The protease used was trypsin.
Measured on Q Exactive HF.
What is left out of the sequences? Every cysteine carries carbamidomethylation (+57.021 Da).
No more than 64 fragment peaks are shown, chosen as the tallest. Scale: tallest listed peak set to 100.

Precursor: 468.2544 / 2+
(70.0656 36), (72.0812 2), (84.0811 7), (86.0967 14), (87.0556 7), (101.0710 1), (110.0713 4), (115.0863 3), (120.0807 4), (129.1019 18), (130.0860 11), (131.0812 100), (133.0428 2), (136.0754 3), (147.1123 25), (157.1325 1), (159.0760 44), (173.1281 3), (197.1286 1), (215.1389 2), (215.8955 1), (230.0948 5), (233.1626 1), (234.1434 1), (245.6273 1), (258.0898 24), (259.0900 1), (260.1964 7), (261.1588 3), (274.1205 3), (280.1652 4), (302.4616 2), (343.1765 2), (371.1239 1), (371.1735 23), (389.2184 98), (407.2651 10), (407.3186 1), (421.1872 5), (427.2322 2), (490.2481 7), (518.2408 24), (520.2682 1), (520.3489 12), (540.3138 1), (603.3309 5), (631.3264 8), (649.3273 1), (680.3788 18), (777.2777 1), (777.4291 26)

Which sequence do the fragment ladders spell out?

For the precursor at m/z 468.2544 in charge state 2+, the neutral mass is 934.494 Da.

y series (read from the C-terminus; start 19.018, water plus a proton):
y1 147.1123: +128.0945 = K
y2 260.1964: +113.0841 = L/I
y3 407.2651: +147.0687 = F
y4 520.3489: +113.0838 = L/I
y5 680.3788: +160.0299 = C(+57.02)
y6 777.4291: +97.0503 = P
MH+ minus the last y ion: 158.07 = perhaps A + S, or G + T (order unknown)

That gives <158.07>PCLFLK; these steps do not settle the rest. Leu and Ile weigh the same, so both are written L.

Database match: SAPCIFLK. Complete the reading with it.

Gap 158.07 -> SA (158.069)
Whole peptide: calculated 934.495 Da, measured 934.494.

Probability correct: 0.99
Ion assignments: y1 +K = 147.1123, y2 +L = 260.1964, y3 +F = 407.2651, y4 +I = 520.3489, y5 +C = 680.3788, y6 +P = 777.4291, y6^2 = 389.2184, b2 +SA = 159.0760, y1-18 = 129.1019, y1-17 = 130.0860, a2 = 131.0812, int(PC-28) = 230.0948, int(IF-28) = 233.1626, int(PC) = 258.0898, int(IF) = 261.1588, int(CI) = 274.1205, int(PCI) = 371.1735, int(CIF) = 421.1872, int(PCIF) = 518.2408, int(PCIFL) = 631.3264, imm P = 70.0656, imm K-17 = 84.0811, imm L/I = 86.0967, imm F = 120.0807, imm C(cam) = 133.0428